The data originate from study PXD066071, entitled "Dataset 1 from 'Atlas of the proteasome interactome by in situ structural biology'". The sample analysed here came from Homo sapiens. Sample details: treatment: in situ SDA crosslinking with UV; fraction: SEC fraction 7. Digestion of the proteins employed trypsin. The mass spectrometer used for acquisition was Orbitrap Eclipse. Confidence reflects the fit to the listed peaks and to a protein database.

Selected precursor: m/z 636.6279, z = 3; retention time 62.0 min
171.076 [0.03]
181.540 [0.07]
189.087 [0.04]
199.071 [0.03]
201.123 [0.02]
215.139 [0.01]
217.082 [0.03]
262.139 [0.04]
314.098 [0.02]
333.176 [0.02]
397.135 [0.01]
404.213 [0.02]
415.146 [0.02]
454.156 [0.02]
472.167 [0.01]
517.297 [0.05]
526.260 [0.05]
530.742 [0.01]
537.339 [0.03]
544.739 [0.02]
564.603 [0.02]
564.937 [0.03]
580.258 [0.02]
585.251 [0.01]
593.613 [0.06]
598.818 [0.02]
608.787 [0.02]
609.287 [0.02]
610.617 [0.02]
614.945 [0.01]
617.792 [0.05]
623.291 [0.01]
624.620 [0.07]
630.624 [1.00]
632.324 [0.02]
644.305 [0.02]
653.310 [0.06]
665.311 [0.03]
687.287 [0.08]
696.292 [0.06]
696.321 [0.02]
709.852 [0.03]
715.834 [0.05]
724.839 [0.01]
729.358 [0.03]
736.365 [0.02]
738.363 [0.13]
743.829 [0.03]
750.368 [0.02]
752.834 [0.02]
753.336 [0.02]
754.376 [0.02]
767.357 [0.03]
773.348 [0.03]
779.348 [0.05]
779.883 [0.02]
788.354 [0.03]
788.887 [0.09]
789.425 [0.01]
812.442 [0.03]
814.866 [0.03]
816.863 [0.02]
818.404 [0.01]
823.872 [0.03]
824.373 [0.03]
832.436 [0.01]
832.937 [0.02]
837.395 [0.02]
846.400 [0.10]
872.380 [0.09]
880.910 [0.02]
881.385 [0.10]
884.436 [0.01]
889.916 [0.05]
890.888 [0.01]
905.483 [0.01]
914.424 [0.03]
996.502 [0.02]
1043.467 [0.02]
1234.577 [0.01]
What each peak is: nothing assigned
Top hit: no peptide assigned
Precursor neutral mass: 1906.862 Da